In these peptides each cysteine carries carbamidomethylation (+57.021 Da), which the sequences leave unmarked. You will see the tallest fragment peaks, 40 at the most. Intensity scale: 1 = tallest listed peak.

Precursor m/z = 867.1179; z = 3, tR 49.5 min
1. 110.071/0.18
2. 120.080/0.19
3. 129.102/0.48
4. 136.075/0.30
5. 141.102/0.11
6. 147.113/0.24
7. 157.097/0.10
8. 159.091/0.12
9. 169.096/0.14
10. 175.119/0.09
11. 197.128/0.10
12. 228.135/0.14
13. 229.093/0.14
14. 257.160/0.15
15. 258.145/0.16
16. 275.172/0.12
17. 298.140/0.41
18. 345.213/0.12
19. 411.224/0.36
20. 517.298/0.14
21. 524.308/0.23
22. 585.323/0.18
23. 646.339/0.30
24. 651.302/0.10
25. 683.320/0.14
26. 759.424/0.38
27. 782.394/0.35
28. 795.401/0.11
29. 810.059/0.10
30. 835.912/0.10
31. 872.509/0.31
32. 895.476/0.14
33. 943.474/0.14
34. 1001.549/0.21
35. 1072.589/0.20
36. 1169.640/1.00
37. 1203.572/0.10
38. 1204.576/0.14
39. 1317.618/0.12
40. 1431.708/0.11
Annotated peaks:
147.113	y1
275.172	y2
517.298	y4
646.339	y5
759.424	y6
872.509	y7
1001.549	y8
1072.589	y9
1169.640	y10
585.323	y10++
157.097	b2
1203.572	b11
1317.618	b12
257.160	y2-H2O
258.145	y2-NH3
129.102	a2
141.102	internal-PA-CO
169.096	internal-PA
228.135	internal-NL
229.093	internal-NN
298.140	internal-PAE
411.224	internal-LPAE
524.308	internal-PAELI
136.075	imm. Y
1204.576	b11 13C
Rank 1: GVNNYANDKNLNLPAELIEEIQK - 0.99
Formula: C113H183N31O39
Theoretical neutral mass: 2598.3289 Da
Intensity explained: 75%
Precursor neutral mass: 2598.332 Da

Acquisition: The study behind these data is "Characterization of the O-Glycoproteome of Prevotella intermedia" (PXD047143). Biological source: Prevotella intermedia ATCC 25611 = DSM 20706. Recorded for this sample: strain: ATCC 25611. Digestion of the proteins employed trypsin. What were the spectra measured on? Orbitrap Fusion Lumos.